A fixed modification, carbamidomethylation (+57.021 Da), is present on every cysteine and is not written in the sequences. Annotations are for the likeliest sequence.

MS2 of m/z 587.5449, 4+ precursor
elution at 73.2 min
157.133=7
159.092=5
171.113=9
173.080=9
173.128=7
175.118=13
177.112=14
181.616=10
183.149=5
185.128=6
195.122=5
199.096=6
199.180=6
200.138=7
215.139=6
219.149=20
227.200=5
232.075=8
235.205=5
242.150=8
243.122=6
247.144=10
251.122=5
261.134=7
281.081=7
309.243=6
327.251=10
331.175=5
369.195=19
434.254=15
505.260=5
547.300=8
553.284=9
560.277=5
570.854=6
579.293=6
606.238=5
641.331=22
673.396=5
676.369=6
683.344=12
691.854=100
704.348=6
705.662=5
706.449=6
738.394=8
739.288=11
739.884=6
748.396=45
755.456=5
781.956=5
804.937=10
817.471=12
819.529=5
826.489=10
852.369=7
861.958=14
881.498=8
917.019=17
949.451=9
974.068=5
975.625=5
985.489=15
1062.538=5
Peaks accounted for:
175.12 y1
434.25 y3
547.30 y8(2+)
641.33 y10(2+)
691.85 y11(2+)
748.40 y12(2+)
804.94 y13(2+)
861.96 y14(2+)
985.49 y16(2+)
247.14 b2
739.29 b6
852.37 b7
683.34 y11-NH3(2+)
739.88 y12-NH3(2+)
219.15 a2
215.14 internal-IT
Likeliest peptide: VFMSCNLITGMFQRLDKMR 99%
Mods: only the fixed ones
Molecular formula: C101H167N29O27S4
Calculated monoisotopic mass: 2346.1469 Da
Precursor mass error: +1.5 ppm
Protein match: Elongation factor 1-gamma (eEF1gamma, Q9NJH0)
Protein's organism: Drosophila melanogaster
Neutral mass: 2346.150 Da

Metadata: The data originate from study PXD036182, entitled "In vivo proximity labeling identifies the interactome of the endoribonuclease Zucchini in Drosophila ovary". Organism of origin: Drosophila melanogaster. Sample conditions: material: ovary; genotype: transgenic Zucchini-TurboID; treatment: bait: Zucchini-TurboID; extract: streptavidin-enriched biotinylated peptides. Cleaved with trypsin. How were the spectra acquired? On Orbitrap Eclipse, using HCD.